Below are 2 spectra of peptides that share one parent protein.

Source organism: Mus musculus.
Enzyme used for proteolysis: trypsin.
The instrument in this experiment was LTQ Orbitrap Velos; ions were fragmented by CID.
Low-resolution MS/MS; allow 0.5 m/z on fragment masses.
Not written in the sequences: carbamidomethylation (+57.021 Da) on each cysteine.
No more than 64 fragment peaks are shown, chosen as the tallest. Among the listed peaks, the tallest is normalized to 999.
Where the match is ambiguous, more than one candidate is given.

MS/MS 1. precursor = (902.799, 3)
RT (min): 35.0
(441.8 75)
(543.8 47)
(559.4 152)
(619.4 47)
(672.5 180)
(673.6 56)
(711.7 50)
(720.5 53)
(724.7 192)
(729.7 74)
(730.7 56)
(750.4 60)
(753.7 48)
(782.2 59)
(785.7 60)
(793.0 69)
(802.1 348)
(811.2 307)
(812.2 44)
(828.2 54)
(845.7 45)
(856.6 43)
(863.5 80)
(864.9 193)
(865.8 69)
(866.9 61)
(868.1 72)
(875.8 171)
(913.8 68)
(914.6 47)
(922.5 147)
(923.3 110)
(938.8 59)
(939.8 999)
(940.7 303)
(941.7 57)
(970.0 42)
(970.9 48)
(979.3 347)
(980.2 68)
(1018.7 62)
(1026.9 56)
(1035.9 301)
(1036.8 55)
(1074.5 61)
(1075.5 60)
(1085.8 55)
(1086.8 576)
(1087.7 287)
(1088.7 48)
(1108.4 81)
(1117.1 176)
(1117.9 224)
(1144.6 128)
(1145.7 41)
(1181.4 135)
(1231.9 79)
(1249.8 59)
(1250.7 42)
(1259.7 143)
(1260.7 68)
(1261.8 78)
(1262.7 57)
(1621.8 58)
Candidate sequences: {"DETGAYLIDR(+10)DPTYFGPILNFLR(+10)": "99%"}
Assignments:
ion	m/z
y4	559.4
y5	672.5
y6	785.7
y8	939.8
y9	1086.8
y10	1249.8
y12++	724.7
y15++	922.5
y16++	979.3
y17++	1035.9
y18++	1117.1
y20++	1181.4
y21++	1231.9
b7	750.4
b8	863.5
b10	1144.6
b11	1259.7
b13++	729.7
b14++	811.2
b22++	1261.8
y18-H2O++	1108.4
b6-H2O	619.4
b13-H2O++	720.5
b14-H2O++	802.1
b15-H2O++	875.8
y22+++ or y14++	864.9
y5 isotope	673.6
y8 isotope	940.7
y9 isotope	1087.7
b10 isotope	1145.7
y10 isotope	1250.7
b11 isotope	1260.7

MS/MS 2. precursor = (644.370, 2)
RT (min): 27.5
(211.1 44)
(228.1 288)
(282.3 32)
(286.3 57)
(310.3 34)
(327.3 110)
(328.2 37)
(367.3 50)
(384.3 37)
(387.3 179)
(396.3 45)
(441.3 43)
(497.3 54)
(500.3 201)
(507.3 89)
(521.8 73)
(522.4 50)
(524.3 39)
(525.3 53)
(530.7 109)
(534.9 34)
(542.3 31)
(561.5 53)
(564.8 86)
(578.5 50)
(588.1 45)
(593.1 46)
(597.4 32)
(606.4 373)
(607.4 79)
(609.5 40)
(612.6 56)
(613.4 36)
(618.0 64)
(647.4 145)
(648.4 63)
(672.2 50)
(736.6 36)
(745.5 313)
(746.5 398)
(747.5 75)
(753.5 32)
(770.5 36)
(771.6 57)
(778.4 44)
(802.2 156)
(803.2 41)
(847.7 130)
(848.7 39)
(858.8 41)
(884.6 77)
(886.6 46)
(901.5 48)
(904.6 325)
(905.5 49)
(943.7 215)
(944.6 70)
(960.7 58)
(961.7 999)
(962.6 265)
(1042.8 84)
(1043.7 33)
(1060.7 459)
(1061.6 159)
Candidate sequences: {"LNVGGTVFLTTR(+10)": "99%"}
Assignments:
ion	m/z
y2	286.3
y3	387.3
y4	500.3
y5	647.4
y6	746.5
y7	847.7
y8	904.6
y9	961.7
y10	1060.7
y11++	588.1
b2	228.1
b3	327.3
b4	384.3
b5	441.3
b6	542.3
y8-H2O	886.6
y9-H2O	943.7
y10-H2O	1042.8
b2-NH3	211.1
b3-NH3	310.3
b4-NH3	367.3
b6-H2O	524.3
b6-NH3	525.3
b8-H2O	770.5
b9-NH3	884.6
y5 isotope	648.4
y6 isotope	747.5
y7 isotope	848.7
y8 isotope	905.5
y9 isotope	962.6
y10 isotope	1061.6

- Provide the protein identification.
  Potassium channel tetramerisation domain containing 17 (Kctd17, E0CYQ0).

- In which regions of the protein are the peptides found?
  LNVGGTVFLTTR (28-39), DETGAYLIDRDPTYFGPILNFLR (64-86).

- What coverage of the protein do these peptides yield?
  35 of 289 residues; coverage 12%.